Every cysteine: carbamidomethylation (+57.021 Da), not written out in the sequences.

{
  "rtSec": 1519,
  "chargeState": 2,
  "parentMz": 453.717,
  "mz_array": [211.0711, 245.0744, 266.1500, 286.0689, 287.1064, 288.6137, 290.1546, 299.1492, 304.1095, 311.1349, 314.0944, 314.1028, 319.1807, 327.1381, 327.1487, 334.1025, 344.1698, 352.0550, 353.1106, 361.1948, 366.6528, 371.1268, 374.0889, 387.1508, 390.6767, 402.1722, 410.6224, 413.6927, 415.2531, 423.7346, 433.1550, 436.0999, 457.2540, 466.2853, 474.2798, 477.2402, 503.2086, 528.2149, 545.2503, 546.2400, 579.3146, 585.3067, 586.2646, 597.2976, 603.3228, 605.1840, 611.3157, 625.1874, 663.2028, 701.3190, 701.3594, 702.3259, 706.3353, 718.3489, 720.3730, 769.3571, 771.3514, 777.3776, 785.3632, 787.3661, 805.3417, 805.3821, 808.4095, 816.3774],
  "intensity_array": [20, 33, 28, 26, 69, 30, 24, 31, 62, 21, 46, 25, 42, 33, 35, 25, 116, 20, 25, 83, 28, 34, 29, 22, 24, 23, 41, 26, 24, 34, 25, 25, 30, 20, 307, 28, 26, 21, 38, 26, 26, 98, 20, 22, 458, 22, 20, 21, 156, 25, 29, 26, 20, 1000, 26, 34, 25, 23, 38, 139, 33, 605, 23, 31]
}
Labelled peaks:
| m/z | ion |
|---|---|
| 245.0744 | DE internal |
| 304.1095 | b3 |
| 344.1698 | y2-NH3 |
| 361.1948 | y2 |
| 433.1550 | b4 |
| 457.2540 | y3-NH3 |
| 474.2798 | y3 |
| 546.2400 | b5 |
| 585.3067 | y4-H2O |
| 603.3228 | y4 |
| 701.3190 | y5-NH3 |
| 718.3489 | y5 |
| 787.3661 | y6-H2O |
| 805.3821 | y6 |
ID: TSDEIWR (99%)
Modifications: none
Calculated mass: 905.4243 Da
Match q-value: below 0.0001

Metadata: Species sampled: Caulobacter vibrioides NA1000. Recorded for this sample: strain: NA1000; material: whole cells. Digested with trypsin. The data come from timsTOF Pro.